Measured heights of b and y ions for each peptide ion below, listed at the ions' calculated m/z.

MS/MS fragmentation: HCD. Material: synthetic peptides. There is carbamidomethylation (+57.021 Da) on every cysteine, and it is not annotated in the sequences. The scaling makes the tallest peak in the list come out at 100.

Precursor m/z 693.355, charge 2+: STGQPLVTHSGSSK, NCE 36
(147.11,4) "y1", (189.09,64) "b2", (234.14,3) "y2", (246.11,2) "b3", (374.17,4) "b4", (378.20,4) "y4", (458.25,2) "y9^2+", (465.23,22) "y5",
(506.77,15) "y10^2+", (602.29,19) "y6", (703.34,39) "y7", (802.41,28) "y8", (915.49,10) "y9", (1012.54,100) "y10", (1197.62,3) "y12"

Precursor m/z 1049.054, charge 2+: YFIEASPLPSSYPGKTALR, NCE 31
(175.12,12) "y1", (288.20,8) "y2", (311.14,72) "b2", (359.24,4) "y3", (424.22,20) "b3", (460.29,11) "y4", (553.27,16) "b4", (588.82,36) "y11^2+",
(624.30,11) "b5", (645.36,3) "y12^2+", (693.89,21) "y13^2+", (711.33,9) "b6", (737.41,18) "y14^2+", (742.46,44) "y7", (772.93,7) "y15^2+", (808.39,6) "b7",
(837.45,9) "y16^2+", (893.99,8) "y17^2+", (905.52,10) "y8", (921.47,6) "b8", (992.55,8) "y9", (1018.52,2) "b9", (1079.58,5) "y10", (1176.64,100) "y11",
(1289.72,9) "y12", (1386.77,93) "y13", (1473.81,29) "y14", (1544.84,10) "y15"

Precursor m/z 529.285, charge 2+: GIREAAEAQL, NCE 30
(132.10,12) "y1", (171.11,2) "b2", (260.16,10) "y2", (299.67,3) "b6^2+", (327.21,4) "b3", (331.20,3) "y3", (364.19,14) "b7^2+", (399.71,27) "b8^2+",
(456.26,2) "b4", (463.74,4) "b9^2+", (527.29,9) "b5", (598.33,28) "b6", (727.37,100) "b7", (798.41,67) "b8", (887.46,2) "y8", (926.47,29) "b9"

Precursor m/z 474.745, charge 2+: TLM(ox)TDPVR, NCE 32
(175.12,11) "y1", (215.14,24) "b2", (274.19,2) "y2", (362.17,3) "b3", (367.68,6) "y6^2+", (371.24,100) "y3", (424.22,3) "y7^2+", (486.27,12) "y4",
(587.31,48) "y5", (734.35,68) "y6", (847.43,2) "y7"

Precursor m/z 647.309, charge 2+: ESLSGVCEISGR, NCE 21
(175.12,2) "y1", (217.08,10) "b2", (232.14,18) "y2", (319.17,42) "y3", (330.17,10) "b3", (361.17,2) "y6^2+", (410.70,2) "y7^2+", (417.20,13) "b4",
(432.26,19) "y4", (439.21,3) "y8^2+", (474.22,2) "b5", (482.73,24) "y9^2+", (539.27,40) "y10^2+", (561.30,20) "y5", (573.29,14) "b6", (582.79,9) "y11^2+",
(721.33,100) "y6", (733.32,4) "b7", (820.40,20) "y7", (862.36,4) "b8", (877.42,63) "y8", (964.45,65) "y9", (975.45,6) "b9", (1062.48,3) "b10",
(1077.54,9) "y10"

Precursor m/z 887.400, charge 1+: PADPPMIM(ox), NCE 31
(166.05,5) "y1", (279.14,8) "y2", (284.12,11) "b3", (381.18,11) "b4", (478.23,5) "b5", (507.23,23) "y4", (604.28,100) "y5", (609.27,22) "b6",
(719.31,5) "y6", (722.35,27) "b7"